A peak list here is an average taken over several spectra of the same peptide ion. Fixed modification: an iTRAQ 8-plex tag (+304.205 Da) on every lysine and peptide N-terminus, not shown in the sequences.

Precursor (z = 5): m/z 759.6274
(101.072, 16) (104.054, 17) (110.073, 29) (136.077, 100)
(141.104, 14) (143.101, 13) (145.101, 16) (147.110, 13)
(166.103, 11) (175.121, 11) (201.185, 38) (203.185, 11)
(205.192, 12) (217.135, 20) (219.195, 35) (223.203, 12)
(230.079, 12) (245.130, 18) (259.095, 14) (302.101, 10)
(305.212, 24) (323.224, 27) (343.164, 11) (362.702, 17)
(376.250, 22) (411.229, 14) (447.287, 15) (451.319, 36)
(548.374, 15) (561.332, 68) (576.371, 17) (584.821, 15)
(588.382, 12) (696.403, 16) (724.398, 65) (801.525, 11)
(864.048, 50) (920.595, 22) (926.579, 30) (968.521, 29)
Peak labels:
mz,ion
451.319,y1 +K
588.382,y2 +H
926.579,y5 +PLQ
864.048,y10²⁺
576.371,y10³⁺
920.595,y11²⁺ +L
376.250,b1 +A
447.287,b2 +A
561.332,b3 +N
724.398,b4 +Y
968.521,b6 +PF
696.403,a4
217.135,internal-PF-CO
230.079,internal-DN
245.130,internal-PF
302.101,internal-ADD
343.164,internal-DNL
801.525,internal-PASLK
101.072,immonium Q
104.054,immonium M
110.073,immonium H
136.077,immonium Y
305.212,intact tag
ID: AANYPFIADDMDNLVLPASLKPLQHK
Reliability: highly likely, 90%
Close rivals: none
Modifications: only the fixed ones; Molecular formula: C152[13C]21H277N42[15N]3O47S; Matched intensity: 69%; Bond coverage: 10 of 25; Residues the ladder does not order: P5-F6, I7-V15, P17-K21, P22-Q24

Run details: Sample organism: Escherichia coli. MS2 fragmentation method: HCD.